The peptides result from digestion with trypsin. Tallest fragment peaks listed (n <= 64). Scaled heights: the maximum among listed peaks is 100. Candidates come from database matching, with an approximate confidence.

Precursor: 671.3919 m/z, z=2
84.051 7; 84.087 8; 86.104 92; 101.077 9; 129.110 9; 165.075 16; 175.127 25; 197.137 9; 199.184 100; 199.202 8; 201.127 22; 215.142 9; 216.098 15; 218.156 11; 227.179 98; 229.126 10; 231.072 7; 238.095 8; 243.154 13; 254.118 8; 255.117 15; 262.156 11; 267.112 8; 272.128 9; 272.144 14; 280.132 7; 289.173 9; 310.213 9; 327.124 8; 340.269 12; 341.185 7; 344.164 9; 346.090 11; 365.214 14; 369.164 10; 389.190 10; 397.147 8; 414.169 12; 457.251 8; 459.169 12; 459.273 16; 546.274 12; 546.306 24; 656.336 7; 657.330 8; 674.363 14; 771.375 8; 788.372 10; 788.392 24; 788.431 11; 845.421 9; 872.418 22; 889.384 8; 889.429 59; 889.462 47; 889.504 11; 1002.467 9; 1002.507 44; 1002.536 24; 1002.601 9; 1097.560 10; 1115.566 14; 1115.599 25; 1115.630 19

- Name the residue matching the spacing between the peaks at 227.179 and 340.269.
  A difference of 113.090 is observed; it matches leucine or isoleucine (L/I), residue mass 113.084.

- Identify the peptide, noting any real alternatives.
  LLLITNQSGINR, 0.99

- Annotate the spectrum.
  175.13 -> y1, 289.17 -> y2, 459.27 -> y4, 546.31 -> y5, 674.36 -> y6, 788.39 -> y7, 889.46 -> y8, 1002.54 -> y9, 1115.63 -> y10, 227.18 -> b2, 340.27 -> b3, 272.14 -> y2-NH3, 657.33 -> y6-NH3, 771.38 -> y7-NH3, 872.42 -> y8-NH3, 199.18 -> a2, 344.16 -> internal TNQ, 457.25 -> internal ITNQ

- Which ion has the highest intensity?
  The peak at m/z 199.184 comes from a2, that is, the first 2 residues (LL), charge 1+, minus CO.

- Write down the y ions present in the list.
  y1, y2, y4, y5, y6, y7, y8, y9 and y10.

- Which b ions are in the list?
  b2 and b3.

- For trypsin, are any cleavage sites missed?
  Missed cleavages: none.